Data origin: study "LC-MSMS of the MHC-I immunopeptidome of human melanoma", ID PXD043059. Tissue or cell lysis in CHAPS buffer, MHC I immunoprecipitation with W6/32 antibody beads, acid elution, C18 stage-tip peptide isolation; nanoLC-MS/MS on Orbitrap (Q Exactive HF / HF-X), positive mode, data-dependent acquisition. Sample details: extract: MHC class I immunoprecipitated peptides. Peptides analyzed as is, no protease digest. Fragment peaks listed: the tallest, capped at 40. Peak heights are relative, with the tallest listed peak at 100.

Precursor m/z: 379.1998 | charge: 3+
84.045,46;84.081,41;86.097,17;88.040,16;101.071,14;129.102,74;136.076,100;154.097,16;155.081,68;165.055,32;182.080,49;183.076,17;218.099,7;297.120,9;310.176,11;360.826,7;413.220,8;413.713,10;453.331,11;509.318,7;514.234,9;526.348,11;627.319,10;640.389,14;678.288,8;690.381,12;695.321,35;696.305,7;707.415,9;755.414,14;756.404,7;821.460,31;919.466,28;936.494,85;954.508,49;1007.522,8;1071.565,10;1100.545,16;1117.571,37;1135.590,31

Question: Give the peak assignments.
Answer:
ion	m/z
y_1	182.080
y_2	310.176
y_5	707.415
y_6	821.460
y_7	936.494
y_8	1007.522
b_7++	413.713
b_8	954.508
y_5-NH3	690.381
y_7-NH3	919.466
b_2-NH3	183.076
b_3-H2O	297.120
b_6-H2O	695.321
b_6-NH3	696.305
a_1	101.071
int DNQR	514.234
int QRLK	526.348
Imm-Q-NH3	84.045
Imm-K-NH3	84.081
Imm-L/I	86.097
Imm-D	88.040
Imm-Y	136.076

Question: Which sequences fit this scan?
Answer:
1. QADNQRLKY [0.99]